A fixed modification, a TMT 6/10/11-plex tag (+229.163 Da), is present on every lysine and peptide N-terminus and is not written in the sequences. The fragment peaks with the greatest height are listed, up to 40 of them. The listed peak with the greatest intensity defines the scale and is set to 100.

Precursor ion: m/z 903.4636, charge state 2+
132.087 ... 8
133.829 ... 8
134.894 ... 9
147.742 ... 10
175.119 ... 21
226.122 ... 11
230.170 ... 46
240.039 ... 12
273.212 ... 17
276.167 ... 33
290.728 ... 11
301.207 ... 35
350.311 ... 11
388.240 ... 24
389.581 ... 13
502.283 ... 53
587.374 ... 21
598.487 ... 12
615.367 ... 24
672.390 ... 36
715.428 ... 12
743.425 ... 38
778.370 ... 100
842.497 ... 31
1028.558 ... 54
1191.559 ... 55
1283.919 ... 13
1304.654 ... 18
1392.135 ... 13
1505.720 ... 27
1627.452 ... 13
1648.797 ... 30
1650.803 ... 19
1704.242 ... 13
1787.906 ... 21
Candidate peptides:
* ASNIGAVADSGTQETR: very strong, 99%
PTMs: only the fixed ones; Calculated mass: 1804.9118 Da; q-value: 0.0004; Order not fixed by the main ion series: A8-D9, S10-E14
Fragment ions: 778.370 [y_7]; 1191.559 [y_12]; 1028.558 [b_9]; 502.283 [b_3]; 230.170 [intact tag]; 743.425 [b_6]; 672.390 [b_5]; 301.207 [b_1]; 276.167 [y_2]; 842.497 [b_7]; 1505.720 [y_15]; 615.367 [b_4]; 388.240 [b_2]; 587.374 [a_4]; 175.119 [y_1]; 1304.654 [y_13]; 273.212 [a_1]; 715.428 [a_6]

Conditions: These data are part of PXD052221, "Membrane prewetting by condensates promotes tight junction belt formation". Sample species: Canis lupus familiaris. Recorded for this sample: strain: MDCK-II. For digestion, trypsin was used. Instrument of acquisition: Orbitrap Fusion Lumos.